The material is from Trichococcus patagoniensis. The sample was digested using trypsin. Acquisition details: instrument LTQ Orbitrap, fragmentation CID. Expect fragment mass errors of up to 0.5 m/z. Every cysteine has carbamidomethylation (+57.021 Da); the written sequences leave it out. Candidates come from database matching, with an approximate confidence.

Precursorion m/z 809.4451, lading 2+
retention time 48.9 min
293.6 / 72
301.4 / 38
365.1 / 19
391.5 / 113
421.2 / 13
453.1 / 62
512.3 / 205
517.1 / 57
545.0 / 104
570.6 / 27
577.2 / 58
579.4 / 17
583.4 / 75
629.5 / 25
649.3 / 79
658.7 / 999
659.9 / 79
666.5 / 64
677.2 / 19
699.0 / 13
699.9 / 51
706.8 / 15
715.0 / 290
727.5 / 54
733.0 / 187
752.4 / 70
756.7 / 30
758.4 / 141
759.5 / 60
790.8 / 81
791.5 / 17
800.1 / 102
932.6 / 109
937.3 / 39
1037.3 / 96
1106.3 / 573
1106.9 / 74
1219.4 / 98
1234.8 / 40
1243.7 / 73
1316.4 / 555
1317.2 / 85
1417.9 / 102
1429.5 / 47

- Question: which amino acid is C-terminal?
  Lysine (K)

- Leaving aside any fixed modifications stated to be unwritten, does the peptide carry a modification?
  No, none to report.

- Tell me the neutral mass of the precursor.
  1616.876 Da; that is (m/z − 1.00728) times 2.

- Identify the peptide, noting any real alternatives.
  TSLPLPETIAETFAK
Chance of being right: 0.99
Next best: none close

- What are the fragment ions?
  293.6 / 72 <none>
301.4 / 38 <none>
365.1 / 19 <y(3)>
391.5 / 113 <none>
421.2 / 13 <none>
453.1 / 62 <none>
512.3 / 205 <b(5)>
517.1 / 57 <none>
545.0 / 104 <y(10)-H2O++>
570.6 / 27 <none>
577.2 / 58 <y(5)-H2O>
579.4 / 17 <none>
583.4 / 75 <none>
629.5 / 25 <none>
649.3 / 79 <y(6)-NH3>
658.7 / 999 <y(12)++>
659.9 / 79 <none>
666.5 / 64 <y(6)>
677.2 / 19 <none>
699.0 / 13 <none>
699.9 / 51 <none>
706.8 / 15 <none>
715.0 / 290 <none>
727.5 / 54 <none>
733.0 / 187 <none>
752.4 / 70 <none>
756.7 / 30 <none>
758.4 / 141 <none>
759.5 / 60 <none>
790.8 / 81 <none>
791.5 / 17 <none>
800.1 / 102 <parent-H2O++>
932.6 / 109 <none>
937.3 / 39 <none>
1037.3 / 96 <none>
1106.3 / 573 <y(10)>
1106.9 / 74 <none>
1219.4 / 98 <none>
1234.8 / 40 <none>
1243.7 / 73 <none>
1316.4 / 555 <y(12)>
1317.2 / 85 <none>
1417.9 / 102 <none>
1429.5 / 47 <none>